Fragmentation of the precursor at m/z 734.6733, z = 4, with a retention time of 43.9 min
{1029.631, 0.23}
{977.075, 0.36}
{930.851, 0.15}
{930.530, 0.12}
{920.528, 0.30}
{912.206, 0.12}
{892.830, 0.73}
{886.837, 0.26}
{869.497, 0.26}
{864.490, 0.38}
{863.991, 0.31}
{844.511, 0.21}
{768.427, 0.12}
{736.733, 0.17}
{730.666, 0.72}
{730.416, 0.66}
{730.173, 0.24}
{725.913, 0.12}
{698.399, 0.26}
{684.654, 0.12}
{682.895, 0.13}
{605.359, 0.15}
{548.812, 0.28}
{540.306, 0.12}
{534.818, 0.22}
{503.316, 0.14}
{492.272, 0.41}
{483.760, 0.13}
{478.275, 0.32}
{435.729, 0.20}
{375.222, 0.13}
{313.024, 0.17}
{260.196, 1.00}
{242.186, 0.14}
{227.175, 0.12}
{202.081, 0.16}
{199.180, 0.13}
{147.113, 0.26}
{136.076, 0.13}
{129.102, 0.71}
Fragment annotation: 147.113 y1, 260.196 y2, 375.222 y3, 503.316 y4, 844.511 y7, 1029.631 y9, 682.895 y12 2+, 863.991 y15 2+, 920.528 y16 2+, 977.075 y17 2+, 869.497 y22 3+, 912.206 y23 3+, 202.081 b2, 435.729 b7 2+, 492.272 b8 2+, 548.812 b9 2+, 605.359 b10 2+, 892.830 b23 3+, 930.530 b24 3+, 129.102 y1-H2O, 242.186 y2-H2O, 483.760 b8-NH3 2+, 540.306 b9-NH3 2+, 730.173 p-H2O 4+, 730.416 p-NH3 4+, 199.180 int IL-CO, 227.175 int IL, 136.076 imm Y, 730.666 p-NH3 4+ 13C, 864.490 y15 2+ 13C
Peptide call: SNKQRQQILLSFKTAYGKDLIKDLK
ID confidence: 99%
Elemental formula: C132H223N37O38
Error: -0.5 ppm
Share of listed intensity explained: 83%
Protein match: Annexin A11 (ANXA11, P50995)
Position in protein: 231-255
Species: Homo sapiens
Order not shown by the fragments: S1-N2, Q4-Q7, S11-K13, T14-Y16, G17-K18, D19-I21

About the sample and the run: The origin of the sample is Homo sapiens. The proteins were cleaved with trypsin. Fragmentation = HCD.